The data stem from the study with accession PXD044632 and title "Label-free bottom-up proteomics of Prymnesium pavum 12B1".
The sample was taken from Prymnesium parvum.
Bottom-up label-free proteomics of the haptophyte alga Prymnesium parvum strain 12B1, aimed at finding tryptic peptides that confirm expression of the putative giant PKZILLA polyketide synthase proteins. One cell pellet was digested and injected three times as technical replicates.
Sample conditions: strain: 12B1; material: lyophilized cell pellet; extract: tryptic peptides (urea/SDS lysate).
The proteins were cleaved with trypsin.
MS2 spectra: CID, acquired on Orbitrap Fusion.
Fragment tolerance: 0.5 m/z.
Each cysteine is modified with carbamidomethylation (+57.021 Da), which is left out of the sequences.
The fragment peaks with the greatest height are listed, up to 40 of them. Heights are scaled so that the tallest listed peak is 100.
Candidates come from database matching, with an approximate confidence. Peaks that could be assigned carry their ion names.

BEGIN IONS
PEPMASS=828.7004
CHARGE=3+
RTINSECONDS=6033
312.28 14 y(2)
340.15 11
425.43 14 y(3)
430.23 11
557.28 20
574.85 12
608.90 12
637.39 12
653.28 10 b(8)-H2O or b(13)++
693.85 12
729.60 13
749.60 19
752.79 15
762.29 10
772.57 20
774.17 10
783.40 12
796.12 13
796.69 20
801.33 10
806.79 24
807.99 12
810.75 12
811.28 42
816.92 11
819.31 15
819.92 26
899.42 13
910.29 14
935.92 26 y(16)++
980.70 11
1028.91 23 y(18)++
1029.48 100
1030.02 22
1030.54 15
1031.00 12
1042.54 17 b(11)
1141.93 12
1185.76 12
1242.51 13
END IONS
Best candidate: AGDALGEGEELDFDSSAYTMLHR
Confidence: probable, 90%
Other candidates: -
Modifications: none | Chemical formula: C105H158N28O40S | Theoretical neutral mass: 2483.0911 Da | Error: -4.7 ppm | Intensity explained: 15% | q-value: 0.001 | From protein: Glutamate-rich WD repeat-containing protein 1 (AB1Y20_001472, A0AB34K8H2) | Location: 67-89 | Organism: Prymnesium parvum | Precursor neutral mass: 2483.079 Da